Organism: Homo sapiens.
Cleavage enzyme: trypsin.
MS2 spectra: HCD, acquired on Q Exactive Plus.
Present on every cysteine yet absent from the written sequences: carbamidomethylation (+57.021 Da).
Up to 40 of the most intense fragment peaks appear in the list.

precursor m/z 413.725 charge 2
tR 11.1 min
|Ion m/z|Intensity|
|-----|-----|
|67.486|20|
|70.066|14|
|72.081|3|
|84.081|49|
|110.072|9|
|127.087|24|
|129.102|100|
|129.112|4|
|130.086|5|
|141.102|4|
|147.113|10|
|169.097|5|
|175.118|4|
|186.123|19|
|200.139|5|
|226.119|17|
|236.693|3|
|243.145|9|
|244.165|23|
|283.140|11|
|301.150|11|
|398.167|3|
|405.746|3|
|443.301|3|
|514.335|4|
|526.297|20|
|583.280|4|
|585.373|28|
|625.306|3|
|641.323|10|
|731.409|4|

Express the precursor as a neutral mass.
825.435 Da = 2 × (m/z − 1.00728).

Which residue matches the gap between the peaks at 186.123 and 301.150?
Peak-to-peak difference 115.027; matches aspartate (D), residue mass 115.027.

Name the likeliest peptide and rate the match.
GKDPNAPK [0.99]

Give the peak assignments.
Imm-P = 70.066 | Imm-K-NH3 = 84.081 | y1-H2O = 129.102 | y1-NH3 = 130.086 | y1 = 147.113 | b2-NH3 = 169.097 | b2 = 186.123 | y2 = 244.165 | b3-H2O = 283.140 | b3 = 301.150 | int. DPNA = 398.167 | y5 = 526.297 | b6 = 583.280 | y6 = 641.323

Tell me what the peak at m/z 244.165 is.
The signal at m/z 244.165 is annotated y2: the last 2 residues (PK), charge 1+.

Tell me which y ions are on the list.
y1, y2, y5 and y6.